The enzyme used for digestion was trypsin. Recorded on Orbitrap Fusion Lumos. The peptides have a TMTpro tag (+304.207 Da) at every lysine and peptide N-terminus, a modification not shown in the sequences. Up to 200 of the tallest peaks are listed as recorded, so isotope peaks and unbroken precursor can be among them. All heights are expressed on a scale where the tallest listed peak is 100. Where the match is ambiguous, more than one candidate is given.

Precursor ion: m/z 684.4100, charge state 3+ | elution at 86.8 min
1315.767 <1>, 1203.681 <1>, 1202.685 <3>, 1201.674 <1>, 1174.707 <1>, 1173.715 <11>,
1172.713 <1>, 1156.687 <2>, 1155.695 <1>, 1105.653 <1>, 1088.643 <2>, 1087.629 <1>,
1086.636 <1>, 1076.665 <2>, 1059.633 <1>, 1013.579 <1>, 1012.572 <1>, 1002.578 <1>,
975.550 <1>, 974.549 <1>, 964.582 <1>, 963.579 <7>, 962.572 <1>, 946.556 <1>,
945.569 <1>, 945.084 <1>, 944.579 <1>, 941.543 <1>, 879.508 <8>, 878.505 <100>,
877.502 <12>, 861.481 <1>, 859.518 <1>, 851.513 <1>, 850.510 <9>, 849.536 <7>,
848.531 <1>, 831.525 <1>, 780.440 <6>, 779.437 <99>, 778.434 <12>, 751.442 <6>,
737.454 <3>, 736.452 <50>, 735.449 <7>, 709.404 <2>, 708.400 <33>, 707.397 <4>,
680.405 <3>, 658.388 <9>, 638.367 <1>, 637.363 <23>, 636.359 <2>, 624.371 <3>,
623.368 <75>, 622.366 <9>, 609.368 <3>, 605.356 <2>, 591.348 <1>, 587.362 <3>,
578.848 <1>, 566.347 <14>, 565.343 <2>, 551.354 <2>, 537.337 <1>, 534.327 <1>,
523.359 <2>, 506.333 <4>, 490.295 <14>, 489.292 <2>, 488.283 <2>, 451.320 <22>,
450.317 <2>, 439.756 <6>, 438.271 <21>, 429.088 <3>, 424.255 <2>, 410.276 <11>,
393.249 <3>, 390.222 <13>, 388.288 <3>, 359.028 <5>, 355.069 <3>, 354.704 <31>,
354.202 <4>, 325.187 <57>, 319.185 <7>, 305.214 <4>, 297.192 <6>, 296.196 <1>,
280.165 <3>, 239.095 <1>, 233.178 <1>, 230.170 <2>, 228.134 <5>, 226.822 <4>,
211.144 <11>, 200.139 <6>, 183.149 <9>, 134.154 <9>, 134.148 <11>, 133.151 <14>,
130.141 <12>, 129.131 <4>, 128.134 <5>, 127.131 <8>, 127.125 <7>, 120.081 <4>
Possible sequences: {"GQFAAVPLNILGDK": "99%"}
Modified residues: only the fixed ones
Molecular formula: C82[13C]14H157N19[15N]4O25
Theoretical neutral mass: 2050.2072 Da
Bonds covered: 12 of 13
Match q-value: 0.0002
Observed mass: 2050.208 Da
Residues whose order the peaks leave open: G1-Q2
Assigned peaks: 120.081 immonium F, 127.125 reporter, 127.131 reporter, 128.134 reporter, 129.131 reporter, 130.141 reporter, 133.151 reporter, 134.148 reporter, 134.154 reporter, 183.149 int(PL-CO), 200.139 int(LN-CO), 211.144 int(PL), 228.134 int(LN), 305.214 intact tag, 325.187 int(PLN), 424.255 int(VPLN), 438.271 int(PLNI), 451.320 y1, 490.295 b2, 551.354 int(PLNIL), 566.347 y2, 578.848 y8-NH3²⁺, 587.362 y8²⁺, 605.356 y3-H2O, 609.368 a3, 623.368 y3, 624.371 y3 iso1, 637.363 b3, 638.367 b3 iso1, 680.405 a4, 708.400 b4, 709.404 b4 iso1, 736.452 y4, 737.454 y4 iso1, 751.442 a5, 779.437 b5, 780.440 b5 iso1, 831.525 y5-H2O, 849.536 y5, 850.510 a6, 851.513 a6 iso1, 861.481 b6-NH3, 878.505 b6, 879.508 b6 iso1, 945.569 y6-H2O, 946.556 y6-NH3, 963.579 y6, 964.582 y6 iso1, 1059.633 y7-NH3, 1076.665 y7, 1088.643 b8, 1155.695 y8-H2O, 1156.687 y8-NH3, 1173.715 y8, 1202.685 b9, 1203.681 b9 iso1, 1315.767 b10